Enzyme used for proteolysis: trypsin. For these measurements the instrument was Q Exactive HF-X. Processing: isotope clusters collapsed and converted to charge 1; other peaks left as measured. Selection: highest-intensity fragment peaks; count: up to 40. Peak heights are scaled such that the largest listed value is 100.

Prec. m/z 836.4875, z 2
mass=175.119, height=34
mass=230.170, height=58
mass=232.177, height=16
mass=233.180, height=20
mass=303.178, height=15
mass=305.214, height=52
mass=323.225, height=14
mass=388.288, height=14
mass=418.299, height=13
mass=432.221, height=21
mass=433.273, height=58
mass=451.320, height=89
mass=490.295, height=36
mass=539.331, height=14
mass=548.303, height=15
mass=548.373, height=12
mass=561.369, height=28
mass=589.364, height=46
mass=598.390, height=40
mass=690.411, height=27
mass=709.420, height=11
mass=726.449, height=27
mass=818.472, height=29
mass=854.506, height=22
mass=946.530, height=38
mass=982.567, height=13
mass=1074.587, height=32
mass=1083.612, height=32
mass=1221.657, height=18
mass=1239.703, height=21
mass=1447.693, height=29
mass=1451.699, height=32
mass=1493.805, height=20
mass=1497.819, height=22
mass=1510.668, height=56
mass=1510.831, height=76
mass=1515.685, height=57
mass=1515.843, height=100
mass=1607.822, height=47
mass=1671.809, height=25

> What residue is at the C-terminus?
Lysine [K].

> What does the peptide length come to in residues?
Residue count: 9.

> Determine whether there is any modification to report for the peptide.
Yes - a TMTpro tag on the N-terminus and a TMTpro tag on K9.

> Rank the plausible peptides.
* (tmtpro)-QGVTQQQFK(tmtpro)	very strong

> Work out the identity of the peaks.
305.214 whole tag, 433.273 b(1)+, 451.320 y(1)+, 490.295 b(2)+, 561.369 a(3)+, 589.364 b(3)+, 598.390 y(2)+, 690.411 b(4)+, 709.420 y(3)-NH3+, 726.449 y(3)+, 818.472 b(5)+, 854.506 y(4)+, 946.530 b(6)+, 982.567 y(5)+, 1074.587 b(7)+, 1083.612 y(6)+, 1221.657 b(8)+, 1239.703 y(8)+

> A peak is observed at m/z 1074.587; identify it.
That peak, m/z 1074.587, is b(7)+: the first 7 residues (QGVTQQQ), charge 1+.